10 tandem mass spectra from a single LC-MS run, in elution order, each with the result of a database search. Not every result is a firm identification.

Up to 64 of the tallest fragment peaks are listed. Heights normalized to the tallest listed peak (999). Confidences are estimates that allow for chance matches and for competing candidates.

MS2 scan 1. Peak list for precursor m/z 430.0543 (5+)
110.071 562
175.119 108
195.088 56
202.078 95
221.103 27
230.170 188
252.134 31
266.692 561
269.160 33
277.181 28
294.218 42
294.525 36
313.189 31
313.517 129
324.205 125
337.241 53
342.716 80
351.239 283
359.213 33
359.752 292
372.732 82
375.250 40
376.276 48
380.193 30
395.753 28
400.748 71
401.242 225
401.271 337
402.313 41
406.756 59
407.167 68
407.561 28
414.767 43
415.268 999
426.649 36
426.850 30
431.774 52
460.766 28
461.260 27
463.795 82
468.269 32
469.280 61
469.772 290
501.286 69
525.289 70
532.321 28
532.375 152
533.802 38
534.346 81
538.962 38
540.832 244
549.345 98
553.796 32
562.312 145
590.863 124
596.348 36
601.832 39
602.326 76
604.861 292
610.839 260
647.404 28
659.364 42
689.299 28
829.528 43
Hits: {"[+229.1629]-K[+229.1629]NQPPGQHGPN[+0.9840]K[+229.1629]R": "99%"}
Observed mass: 2145.235 Da
Fragment assignments:
imm(H)	110.071
y1	175.119
int HG	195.088
whole tag	230.170
int PPG	252.134
y2++	266.692
b1++	294.218
y6+++	313.517
y3++	324.205
b2++	351.239
y4++	372.732
int QPPG	380.193
y5++	401.242
b3-NH3++	406.756
int HGPN[+0.9840]	407.167
y9+++	407.561
b3++	415.268
precursor-NH3^5	426.649
precursor-NH3^5 isotope	426.850
y6-NH3++	461.260
b4++	463.795
b9+++	468.269
y6++	469.772
y7-NH3++	525.289
b6-NH3++	532.321
y2	532.375
y7++	533.802
b11+++	538.962
b6++	540.832
y8-NH3++	553.796
y8++	562.312
b7-NH3++	596.348
y9-NH3++	602.326
b7++	604.861
y9++	610.839
y3	647.404
y10++	659.364
b3	829.528

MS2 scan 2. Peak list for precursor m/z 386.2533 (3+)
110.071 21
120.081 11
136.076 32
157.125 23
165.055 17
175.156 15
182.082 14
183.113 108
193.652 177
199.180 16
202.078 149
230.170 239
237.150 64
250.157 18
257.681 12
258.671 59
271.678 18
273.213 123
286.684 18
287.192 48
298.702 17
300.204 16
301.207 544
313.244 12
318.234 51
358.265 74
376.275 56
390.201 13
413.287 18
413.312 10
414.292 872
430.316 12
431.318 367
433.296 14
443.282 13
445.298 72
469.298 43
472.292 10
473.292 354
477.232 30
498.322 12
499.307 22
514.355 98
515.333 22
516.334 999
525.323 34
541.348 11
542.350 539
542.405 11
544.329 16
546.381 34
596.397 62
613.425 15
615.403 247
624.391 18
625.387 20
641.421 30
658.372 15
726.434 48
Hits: {"[+229.1629]-AIQVAS[-18.0106]K[+229.1629]": "90%"}
Observed mass: 1155.738 Da
Fragment assignments:
whole tag	230.170
y3-NH3++	250.157
y3++	258.671
a1	273.213
b1	301.207
y1-H2O	358.265
y1	376.275
b2	414.292
y2	445.298
y3-H2O	498.322
y3-NH3	499.307
a3	514.355
y3	516.334
b3-NH3	525.323
b3	542.350
a4	613.425
y4	615.403
b4-NH3	624.391
b4	641.421
y5-NH3	726.434

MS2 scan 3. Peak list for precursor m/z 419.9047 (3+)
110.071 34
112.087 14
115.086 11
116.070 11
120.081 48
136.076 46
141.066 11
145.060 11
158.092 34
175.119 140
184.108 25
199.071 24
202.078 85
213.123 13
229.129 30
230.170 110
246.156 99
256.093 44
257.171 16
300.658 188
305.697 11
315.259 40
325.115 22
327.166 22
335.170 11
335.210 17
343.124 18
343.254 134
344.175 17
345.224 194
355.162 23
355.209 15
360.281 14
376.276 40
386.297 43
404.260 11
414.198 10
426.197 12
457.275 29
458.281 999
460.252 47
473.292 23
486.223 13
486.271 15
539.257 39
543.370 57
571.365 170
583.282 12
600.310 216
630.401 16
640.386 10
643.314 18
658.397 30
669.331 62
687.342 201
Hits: {"[+229.1629]-LDLSGT[-18.0106]DVAR": "85%", "another sequence or form": "15%"}
Observed mass: 1256.692 Da
Fragment assignments:
imm(R-NH3)	112.087
int GT[-18.0106]	141.066
int SG	145.060
y1-NH3	158.092
y1	175.119
int T[-18.0106]D	199.071
y2-NH3	229.129
whole tag	230.170
y2	246.156
int GT[-18.0106]D	256.093
y6++	300.658
a1	315.259
y7-H2O++	335.170
int SGT[-18.0106]D	343.124
b1	343.254
y7++	344.175
y3	345.224
int GT[-18.0106]DV	355.162
b2	458.281
y4	460.252
a3	543.370
b3	571.365
y6-NH3	583.282
y6	600.310
a4	630.401
b4-H2O	640.386
b4	658.397
y7-H2O	669.331
y7	687.342

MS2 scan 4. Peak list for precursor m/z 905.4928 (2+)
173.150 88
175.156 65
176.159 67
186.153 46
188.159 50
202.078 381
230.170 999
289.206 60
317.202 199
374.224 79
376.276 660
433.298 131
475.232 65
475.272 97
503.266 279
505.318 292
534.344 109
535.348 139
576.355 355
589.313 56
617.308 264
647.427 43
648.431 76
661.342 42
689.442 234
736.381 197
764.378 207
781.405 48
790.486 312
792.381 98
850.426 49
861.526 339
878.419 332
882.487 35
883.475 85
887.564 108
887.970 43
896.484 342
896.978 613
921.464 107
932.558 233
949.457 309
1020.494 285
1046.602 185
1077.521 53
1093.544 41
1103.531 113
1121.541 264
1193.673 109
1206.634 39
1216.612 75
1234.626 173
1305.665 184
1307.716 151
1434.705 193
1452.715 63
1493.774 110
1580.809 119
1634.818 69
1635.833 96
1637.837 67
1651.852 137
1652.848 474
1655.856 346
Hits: {"[+229.1629]-SGENFNAATLAEK[+229.1629]": "99%"}
Observed mass: 1808.971 Da
Fragment assignments:
whole tag	230.170
a1	289.206
b1	317.202
b2	374.224
y1	376.276
a3	475.272
b3	503.266
y2	505.318
y3	576.355
a4	589.313
b4	617.308
y4	689.442
a5	736.381
b5	764.378
y5	790.486
a6	850.426
y6	861.526
b6	878.419
precursor-H2O++	896.484
precursor-NH3++	896.978
a7	921.464
y7	932.558
b7	949.457
b8	1020.494
y8	1046.602
a9	1093.544
b9-H2O	1103.531
b9	1121.541
y9	1193.673
a10	1206.634
b10-H2O	1216.612
b10	1234.626
b11	1305.665
y10	1307.716
b12	1434.705
y12	1493.774

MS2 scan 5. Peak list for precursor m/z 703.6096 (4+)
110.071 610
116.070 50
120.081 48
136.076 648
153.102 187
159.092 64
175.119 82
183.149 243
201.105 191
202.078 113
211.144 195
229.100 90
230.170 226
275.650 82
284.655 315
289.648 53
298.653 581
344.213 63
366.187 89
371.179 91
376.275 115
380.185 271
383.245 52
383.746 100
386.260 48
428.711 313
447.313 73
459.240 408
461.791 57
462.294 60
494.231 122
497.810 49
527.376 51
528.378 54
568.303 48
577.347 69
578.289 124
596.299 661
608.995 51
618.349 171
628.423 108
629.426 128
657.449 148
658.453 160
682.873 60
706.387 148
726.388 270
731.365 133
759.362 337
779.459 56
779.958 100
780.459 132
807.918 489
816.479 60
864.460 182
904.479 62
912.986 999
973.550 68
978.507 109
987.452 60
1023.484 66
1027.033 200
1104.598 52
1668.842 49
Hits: {"[+229.1629]-NN[+0.9840]HYPMPLYSEGK[+229.1629]DEVFVGR": "95%"}
Observed mass: 2810.409 Da
Fragment assignments:
imm(H)	110.071
imm(F)	120.081
imm(Y)	136.076
y1	175.119
int PL-CO	183.149
int PM-CO	201.105
int PL	211.144
int PM	229.100
whole tag	230.170
b3-H2O++	289.648
b3++	298.653
b1	344.213
b4-H2O++	371.179
b4++	380.185
b5++	428.711
b2	459.240
b6++	494.231
a3	568.303
y5	577.347
b3-H2O	578.289
b3	596.299
y14+++	608.995
y9++	618.349
y10++	682.873
y6	706.387
y11++	726.388
a4	731.365
b4	759.362
y12++	807.918
y13++	864.460
y14-NH3++	904.479
y14++	912.986
y15++	978.507
b6	987.452
y16++	1027.033

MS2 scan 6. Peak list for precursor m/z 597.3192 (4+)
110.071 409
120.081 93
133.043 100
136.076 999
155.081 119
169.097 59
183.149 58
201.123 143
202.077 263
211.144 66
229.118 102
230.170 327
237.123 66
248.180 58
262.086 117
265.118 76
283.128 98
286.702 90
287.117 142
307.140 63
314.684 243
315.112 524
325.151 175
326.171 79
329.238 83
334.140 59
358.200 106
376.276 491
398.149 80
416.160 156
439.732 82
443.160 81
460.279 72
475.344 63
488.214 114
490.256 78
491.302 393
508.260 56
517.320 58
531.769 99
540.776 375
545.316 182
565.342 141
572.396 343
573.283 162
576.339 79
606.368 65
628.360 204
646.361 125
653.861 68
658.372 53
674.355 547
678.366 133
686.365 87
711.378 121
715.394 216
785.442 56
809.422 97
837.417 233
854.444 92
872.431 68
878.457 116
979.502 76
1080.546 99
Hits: {"VSEEYK[+229.1629]DILTTYSHDK[+229.1629]": "99%"}
Observed mass: 2385.248 Da
Fragment assignments:
imm(H)	110.071
imm(Y)	136.076
b2-H2O	169.097
int DI-CO	201.123
int DI	229.118
whole tag	230.170
int TY-CO	237.123
int TY	265.118
y3++	314.684
y4++	358.200
y1	376.276
y5++	439.732
y6++	490.256
y2	491.302
b7-H2O++	531.769
b7++	540.776
y3	628.360
b9++	653.861
y10++	711.378
y4	715.394
y5	878.457
y6	979.502
b7	1080.546

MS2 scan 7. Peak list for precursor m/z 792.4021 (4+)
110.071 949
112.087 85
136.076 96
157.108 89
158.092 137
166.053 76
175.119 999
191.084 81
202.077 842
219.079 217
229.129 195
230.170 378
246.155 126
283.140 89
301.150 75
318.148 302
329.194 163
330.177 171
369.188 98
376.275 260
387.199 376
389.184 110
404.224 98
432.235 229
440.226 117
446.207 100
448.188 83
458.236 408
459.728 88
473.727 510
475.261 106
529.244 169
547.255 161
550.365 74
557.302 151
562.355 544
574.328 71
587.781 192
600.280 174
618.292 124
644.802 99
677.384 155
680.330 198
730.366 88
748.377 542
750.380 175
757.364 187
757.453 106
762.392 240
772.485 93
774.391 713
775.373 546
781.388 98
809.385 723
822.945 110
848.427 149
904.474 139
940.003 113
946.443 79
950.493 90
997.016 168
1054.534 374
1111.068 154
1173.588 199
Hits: {"[+229.1629]-EYSAEHIDNAYNK[+229.1629]PLDTISDWAR": "99%"}
Observed mass: 3165.579 Da
Fragment assignments:
imm(H)	110.071
imm(R-NH3)	112.087
imm(Y)	136.076
y1-H2O	157.108
y1-NH3	158.092
y1	175.119
y2-NH3	229.129
whole tag	230.170
y2	246.155
y3	432.235
b6++	473.727
y4-H2O	529.244
y4	547.255
b8++	587.781
b9++	644.802
a5	781.388
b5	809.385
y12++	822.945
y7	848.427
y13++	904.474
y14++	940.003
b6	946.443
y15++	997.016
y16++	1054.534
y17++	1111.068
y10	1173.588

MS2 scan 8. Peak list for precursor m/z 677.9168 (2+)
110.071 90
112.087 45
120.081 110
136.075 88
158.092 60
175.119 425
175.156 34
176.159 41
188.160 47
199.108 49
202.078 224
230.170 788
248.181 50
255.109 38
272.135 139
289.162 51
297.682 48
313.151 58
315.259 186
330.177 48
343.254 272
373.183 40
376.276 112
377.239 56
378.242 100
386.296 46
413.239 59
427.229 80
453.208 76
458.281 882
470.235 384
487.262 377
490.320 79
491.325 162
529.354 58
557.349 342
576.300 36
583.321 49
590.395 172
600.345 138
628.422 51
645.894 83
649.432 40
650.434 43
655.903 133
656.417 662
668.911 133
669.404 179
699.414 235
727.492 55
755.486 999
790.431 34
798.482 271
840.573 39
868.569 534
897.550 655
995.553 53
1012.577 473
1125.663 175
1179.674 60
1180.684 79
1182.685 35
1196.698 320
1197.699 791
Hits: {"[+229.1629]-LDVVVIPTNR": "99%"}
Observed mass: 1353.819 Da
Fragment assignments:
imm(R-NH3)	112.087
y1-NH3	158.092
y1	175.119
int PT	199.108
whole tag	230.170
y2-NH3	272.135
y2	289.162
int PTN	313.151
a1	315.259
b1	343.254
y3-NH3	373.183
int DVVV	413.239
b2	458.281
y4-NH3	470.235
y4	487.262
a3	529.354
b3	557.349
y5-NH3	583.321
y5	600.345
a4	628.422
b4	656.417
precursor-H2O++	668.911
precursor-NH3++	669.404
y6	699.414
a5	727.492
b5	755.486
y7	798.482
a6	840.573
b6	868.569
y8	897.550
y9-NH3	995.553
y9	1012.577

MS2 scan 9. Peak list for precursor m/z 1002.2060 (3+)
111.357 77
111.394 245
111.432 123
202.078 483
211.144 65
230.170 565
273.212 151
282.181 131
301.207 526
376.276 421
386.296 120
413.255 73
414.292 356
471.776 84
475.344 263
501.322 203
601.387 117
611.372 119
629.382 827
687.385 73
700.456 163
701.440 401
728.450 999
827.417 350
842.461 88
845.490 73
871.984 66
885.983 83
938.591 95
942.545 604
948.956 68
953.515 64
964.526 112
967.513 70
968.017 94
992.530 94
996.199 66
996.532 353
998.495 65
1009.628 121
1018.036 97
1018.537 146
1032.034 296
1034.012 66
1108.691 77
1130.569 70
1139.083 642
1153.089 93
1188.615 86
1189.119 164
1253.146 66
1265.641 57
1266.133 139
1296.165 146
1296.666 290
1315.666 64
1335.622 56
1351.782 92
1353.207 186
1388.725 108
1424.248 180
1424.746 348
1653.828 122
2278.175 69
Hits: unassigned
Observed mass: 3003.596 Da

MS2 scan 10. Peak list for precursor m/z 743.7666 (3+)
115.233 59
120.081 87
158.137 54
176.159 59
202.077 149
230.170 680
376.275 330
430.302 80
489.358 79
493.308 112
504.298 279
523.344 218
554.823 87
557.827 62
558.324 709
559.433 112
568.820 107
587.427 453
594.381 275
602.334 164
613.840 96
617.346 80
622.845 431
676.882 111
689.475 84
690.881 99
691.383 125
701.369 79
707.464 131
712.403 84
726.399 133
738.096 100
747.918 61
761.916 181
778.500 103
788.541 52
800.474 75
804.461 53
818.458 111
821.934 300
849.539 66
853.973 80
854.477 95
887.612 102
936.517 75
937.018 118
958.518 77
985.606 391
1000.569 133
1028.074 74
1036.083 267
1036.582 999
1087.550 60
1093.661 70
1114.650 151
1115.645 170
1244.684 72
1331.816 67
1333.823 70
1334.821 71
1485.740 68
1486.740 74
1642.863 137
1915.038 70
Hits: not identified
Observed mass: 2228.278 Da

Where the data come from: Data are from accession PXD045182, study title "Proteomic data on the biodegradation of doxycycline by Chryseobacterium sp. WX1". The biological material was derived from Chryseobacterium sp. P567. Experimental condition: strain: WX1; material: cells; time: 24 h; medium: doxycycline degradation medium. Peptides were produced with trypsin as the protease. The peptide ions were fragmented by HCD; the mass spectrometer was Orbitrap Exploris 480.